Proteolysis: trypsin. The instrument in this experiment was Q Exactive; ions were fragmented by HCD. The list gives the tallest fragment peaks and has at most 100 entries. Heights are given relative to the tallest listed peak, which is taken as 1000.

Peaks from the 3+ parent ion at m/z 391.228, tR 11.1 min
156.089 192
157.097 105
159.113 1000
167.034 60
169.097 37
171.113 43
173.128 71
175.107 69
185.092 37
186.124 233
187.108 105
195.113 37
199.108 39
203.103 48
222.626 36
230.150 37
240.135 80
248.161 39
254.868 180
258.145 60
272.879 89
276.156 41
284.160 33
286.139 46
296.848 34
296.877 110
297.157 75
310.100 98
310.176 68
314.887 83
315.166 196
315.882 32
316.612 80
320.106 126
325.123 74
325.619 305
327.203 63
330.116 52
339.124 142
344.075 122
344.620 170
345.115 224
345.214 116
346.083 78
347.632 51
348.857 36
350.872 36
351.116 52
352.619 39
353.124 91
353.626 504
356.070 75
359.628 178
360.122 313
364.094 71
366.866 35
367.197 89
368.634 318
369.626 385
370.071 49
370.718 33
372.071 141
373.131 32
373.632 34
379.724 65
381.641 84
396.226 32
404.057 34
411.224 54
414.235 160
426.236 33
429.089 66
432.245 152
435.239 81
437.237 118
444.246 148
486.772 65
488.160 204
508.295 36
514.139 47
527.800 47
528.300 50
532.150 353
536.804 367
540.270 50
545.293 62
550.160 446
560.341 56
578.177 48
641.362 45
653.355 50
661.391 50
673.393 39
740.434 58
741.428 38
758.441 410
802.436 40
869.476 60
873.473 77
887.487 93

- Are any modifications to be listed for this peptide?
  No.

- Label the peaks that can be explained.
  248.16 = y2 +TK | 345.21 = y3 +P | 432.25 = y4 +S | 560.34 = y5 +K | 661.39 = y6 +T | 758.44 = y7 +P | 379.72 = y7++ | 887.49 = y8 +E | 444.25 = y8++ | 508.30 = y9++ +K | 536.80 = y10++ +G | 157.10 = b2 +VG | 414.24 = b4 +KE | 740.43 = b7 +PTK | 370.72 = b7++ | 230.15 = y2-H2O | 327.20 = y3-H2O | 869.48 = y8-H2O | 435.24 = y8-H2O++ | 527.80 = y10-H2O++ | 396.23 = b4-H2O | 199.11 = b4-NH3++ | 286.14 = int SPT | 297.16 = int GKE-H2O | 315.17 = int GKE | 528.30 = y10-H2O++ iso1

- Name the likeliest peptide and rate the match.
  1. VGKEPTKSPTK, 99%
Another precursor seems to contribute: TTVAEKTPAEK/3 at m/z 392.22, with 203.10 = b2 | 276.16 = y2 | 545.29 = y5 | 673.39 = y6 | 802.44 = y7 | 873.47 = y8